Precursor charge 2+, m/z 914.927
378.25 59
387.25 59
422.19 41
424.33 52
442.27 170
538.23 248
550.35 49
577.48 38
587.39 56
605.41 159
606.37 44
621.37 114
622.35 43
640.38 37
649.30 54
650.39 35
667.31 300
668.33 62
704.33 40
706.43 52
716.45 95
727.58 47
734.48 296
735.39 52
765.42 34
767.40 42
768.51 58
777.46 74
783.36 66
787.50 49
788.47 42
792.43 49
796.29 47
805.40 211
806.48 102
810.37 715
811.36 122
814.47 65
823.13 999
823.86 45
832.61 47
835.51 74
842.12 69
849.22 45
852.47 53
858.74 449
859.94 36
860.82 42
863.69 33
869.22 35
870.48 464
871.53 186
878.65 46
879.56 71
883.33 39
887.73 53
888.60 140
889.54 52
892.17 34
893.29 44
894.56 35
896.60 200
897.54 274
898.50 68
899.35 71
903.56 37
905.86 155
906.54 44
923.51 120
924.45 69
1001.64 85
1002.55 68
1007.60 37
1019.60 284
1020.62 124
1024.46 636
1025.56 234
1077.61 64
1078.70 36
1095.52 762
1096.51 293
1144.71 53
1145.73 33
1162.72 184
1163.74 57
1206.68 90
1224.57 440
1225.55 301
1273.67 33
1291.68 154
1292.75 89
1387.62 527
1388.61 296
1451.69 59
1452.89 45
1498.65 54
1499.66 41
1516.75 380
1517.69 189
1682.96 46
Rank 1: LAKEYEATLE(+14.02)EC(+57.02)C(+57.02)AK
Est. probability: 90%
Other possibilities: nothing close
Elemental formula: C77H125N19O28S2; Theoretical neutral mass: 1827.8383 Da; Intensity explained: 76%; Backbone bonds with an ion: 12 of 14; Taxon: Bos taurus; Measured neutral mass: 1827.839 Da
Assignments:
ion	m/z
y(3)	378.25
y(4)	538.23
y(5)	667.31
y(6)	810.37
y(7)	923.51
y(8)	1024.46
y(9)	1095.52
y(10)	1224.57
y(11)	1387.62
y(12)	1516.75
y(13)++	823.13
y(14)++	858.74
b(4)	442.27
b(5)	605.41
b(6)	734.48
b(7)	805.40
b(8)	906.54
b(9)	1019.60
b(10)	1162.72
b(11)	1291.68
b(12)	1451.69
y(5)-H2O	649.30
y(6)-H2O	792.43
y(9)-H2O	1077.61
y(12)-H2O	1498.65
b(4)-H2O	424.33
b(5)-H2O	587.39
b(6)-H2O	716.45
b(7)-H2O	787.50
b(8)-H2O	888.60
b(9)-H2O	1001.64
b(10)-H2O	1144.71
b(11)-H2O	1273.67
a(5)	577.48
a(6)	706.43
a(7)	777.46
parent-H2O++	905.86
b(5) 13C	606.37
y(5) 13C	668.33
b(6) 13C	735.39
b(7) 13C	806.48
y(6) 13C	811.36
y(7) 13C	924.45
b(9) 13C	1020.62
y(8) 13C	1025.56
y(9)-H2O 13C	1078.70
y(9) 13C	1096.51
b(10) 13C	1163.74
y(10) 13C	1225.55
b(11) 13C	1292.75
y(11) 13C	1388.61
b(12) 13C	1452.89
y(12) 13C	1517.69

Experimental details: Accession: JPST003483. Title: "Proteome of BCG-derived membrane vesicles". The sample was sourced from Mycobacterium tuberculosis variant bovis BCG. Vesicle proteins (10 µg) separated by 12% SDS-PAGE, Coomassie stained, 4 gel pieces per lane excised, reduced, alkylated, trypsin in-gel digested; nanoLC-MS/MS on Orbitrap Velos Pro with Advance UHPLC. Recorded for this sample: strain: BCG; material: membrane vesicles; extract: SDS-PAGE in-gel tryptic digest. The digest was prepared with trypsin. MS instrument: LTQ Orbitrap Velos Pro. Fragments were measured at unit resolution, so match them within 0.5 m/z.